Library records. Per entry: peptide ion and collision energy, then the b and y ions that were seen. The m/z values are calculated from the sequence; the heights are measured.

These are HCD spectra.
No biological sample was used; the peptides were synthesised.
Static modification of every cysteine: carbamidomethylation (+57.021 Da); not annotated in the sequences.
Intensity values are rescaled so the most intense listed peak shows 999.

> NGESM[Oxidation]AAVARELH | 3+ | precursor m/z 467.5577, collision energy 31
156.077; 999 <y1+>
172.072; 210 <b2+>
269.161; 130 <y2+>
301.114; 160 <b3+>
313.174; 40 <y5++>
362.709; 130 <y6++>
398.227; 200 <y7++>
433.746; 519 <y8++>
507.263; 230 <y9++>
550.779; 729 <y10++>
554.305; 50 <y4+>
615.301; 100 <y11++>
625.342; 260 <y5+>
643.812; 230 <y12++>
724.410; 230 <y6+>
795.447; 200 <y7+>
866.484; 230 <y8+>

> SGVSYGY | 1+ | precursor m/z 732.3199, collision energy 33
145.061; 178 <b2+>
182.081; 547 <y1+>
239.103; 999 <y2+>
244.129; 916 <b3+>
331.161; 464 <b4+>
402.166; 523 <y3+>
494.225; 155 <b5+>
551.246; 178 <b6+>

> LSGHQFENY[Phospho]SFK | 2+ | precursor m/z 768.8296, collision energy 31
147.113; 450 <y1+>
201.123; 60 <b2+>
294.181; 350 <y2+>
381.213; 310 <y3+>
395.204; 470 <b4+>
457.212; 20 <b8++>
523.262; 460 <b5+>
571.731; 10 <y8++>
578.727; 130 <b9++>
622.243; 50 <b10++>
624.243; 180 <y4+>
640.261; 839 <y9++>
668.772; 629 <y10++>
670.331; 200 <b6+>
712.288; 819 <y11++>
738.286; 350 <y5+>
799.373; 180 <b7+>
867.328; 230 <y6+>
913.416; 100 <b8+>
1014.397; 999 <y7+>
1142.455; 140 <y8+>
1156.446; 120 <b9+>
1243.478; 130 <b10+>
1279.514; 40 <y9+>
1336.536; 80 <y10+>
1390.546; 90 <b11+>

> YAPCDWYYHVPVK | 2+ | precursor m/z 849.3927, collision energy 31
147.113; 250 <y1+>
235.108; 100 <b2+>
246.181; 90 <y2+>
343.234; 999 <y3+>
442.302; 150 <y4+>
546.287; 10 <y8++>
579.361; 80 <y5+>
683.816; 100 <y10++>
732.342; 569 <y11++>
742.425; 140 <y6+>
767.861; 40 <y12++>
793.297; 20 <b6+>
905.488; 120 <y7+>
1091.567; 110 <y8+>
1206.594; 140 <y9+>
1256.483; 40 <b9+>
1355.551; 30 <b10+>
1366.625; 100 <y10+>
1463.678; 80 <y11+>

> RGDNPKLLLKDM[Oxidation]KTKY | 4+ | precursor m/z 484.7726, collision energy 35
182.081; 310 <y1+>
214.130; 20 <b2+>
270.630; 20 <b5++>
310.176; 90 <y2+>
329.157; 340 <b3+>
334.677; 100 <b6++>
343.681; 70 <y5++>
391.219; 250 <b7++>
401.194; 20 <y6++>
411.224; 70 <y3+>
417.579; 80 <b11+++>
443.200; 999 <b4+>
447.761; 180 <b8++>
465.242; 50 <y7++>
498.630; 40 <y12+++>
504.303; 50 <b9++>
509.289; 10 <b13+++>
521.784; 80 <y8++>
539.319; 50 <y4+>
540.253; 40 <b5+>
542.971; 30 <b14+++>
568.351; 50 <b10++>
578.326; 70 <y9++>
585.670; 40 <b15+++>
625.864; 70 <b11++>
634.868; 90 <y10++>
668.347; 120 <b6+>
686.354; 30 <y5+>
763.430; 20 <b13++>
781.432; 50 <b7+>
801.381; 40 <y6+>
894.516; 30 <b8+>
929.476; 20 <y7+>
1007.600; 20 <b9+>
1042.560; 20 <y8+>